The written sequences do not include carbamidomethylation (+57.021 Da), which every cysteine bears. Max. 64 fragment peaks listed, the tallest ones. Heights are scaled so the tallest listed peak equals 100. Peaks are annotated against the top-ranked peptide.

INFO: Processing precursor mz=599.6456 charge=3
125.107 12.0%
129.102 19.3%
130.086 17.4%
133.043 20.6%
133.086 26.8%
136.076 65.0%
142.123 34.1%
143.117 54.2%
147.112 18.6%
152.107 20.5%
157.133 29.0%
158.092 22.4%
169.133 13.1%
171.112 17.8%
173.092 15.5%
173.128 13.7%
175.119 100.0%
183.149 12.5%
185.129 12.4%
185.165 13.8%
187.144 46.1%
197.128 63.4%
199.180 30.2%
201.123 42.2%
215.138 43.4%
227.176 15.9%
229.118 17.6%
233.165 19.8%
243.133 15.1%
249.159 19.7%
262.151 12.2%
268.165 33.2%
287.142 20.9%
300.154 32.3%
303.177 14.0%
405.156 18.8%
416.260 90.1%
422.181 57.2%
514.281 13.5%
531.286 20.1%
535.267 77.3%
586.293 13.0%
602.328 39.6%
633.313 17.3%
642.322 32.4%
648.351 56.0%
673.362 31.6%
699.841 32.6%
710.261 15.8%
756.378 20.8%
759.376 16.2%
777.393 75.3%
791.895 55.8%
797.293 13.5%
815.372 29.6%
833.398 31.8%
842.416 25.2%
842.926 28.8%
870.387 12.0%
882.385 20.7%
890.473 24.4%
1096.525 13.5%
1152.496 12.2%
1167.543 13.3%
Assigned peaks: nothing assigned
Candidates: unknown
Precursor neutral mass: 1795.915 Da

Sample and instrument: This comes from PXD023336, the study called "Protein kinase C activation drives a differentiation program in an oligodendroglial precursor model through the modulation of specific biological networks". Organism(s): Homo sapiens. Sample conditions: strain: MO3.13 oligodendroglial cell line; material: cells; treatment: untreated control; medium: DMEM high glucose with 10% FBS. The protease used was trypsin. Instrument = Q Exactive; fragmentation = HCD.